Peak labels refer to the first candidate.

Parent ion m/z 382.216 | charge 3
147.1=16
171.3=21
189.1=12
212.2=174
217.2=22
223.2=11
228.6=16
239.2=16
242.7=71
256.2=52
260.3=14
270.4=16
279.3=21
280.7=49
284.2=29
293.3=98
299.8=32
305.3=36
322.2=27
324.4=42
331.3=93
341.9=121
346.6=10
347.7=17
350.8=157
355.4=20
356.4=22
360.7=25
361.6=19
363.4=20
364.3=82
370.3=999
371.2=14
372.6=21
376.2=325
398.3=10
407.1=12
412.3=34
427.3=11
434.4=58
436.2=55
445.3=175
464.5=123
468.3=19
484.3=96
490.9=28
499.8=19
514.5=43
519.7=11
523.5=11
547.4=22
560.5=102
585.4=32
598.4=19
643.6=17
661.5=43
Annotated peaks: 305.3 y3; 434.4 y4; 547.4 y5; 661.5 y6; 331.3 y6^2; 445.3 y8^2; 256.2 b2; 484.3 b4; 299.8 b5^2; 356.4 b6^2; 464.5 b8^2; 376.2 p-H2O^3
First choice: VRDINIESAK
Estimated confidence: near certain, 99%
Calculated monoisotopic mass: 1143.6248 Da | Matched intensity: 29% | Precursor neutral mass: 1143.626 Da | Residues whose order the peaks leave open: V1-R2, D3-I4, A9-K10

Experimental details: The study examines how the marine verrucomicrobium Lentimonas sp. CC4 degrades complex sulfated fucans from brown algae using a large plasmid carrying many glycoside hydrolases and sulfatases. Proteomes were compared across cultures grown in minimal medium on different carbon sources (iota-carrageenan, galactose, fucose, and sulfated fucans from two algae), in triplicate. Sample details: organism: Lentimonas sp; material: cells; extract: soluble proteins, in-gel tryptic digest. Proteins were subjected to digestion with trypsin. Setup: LTQ Orbitrap, CID. Fragment tolerance: 0.5 m/z.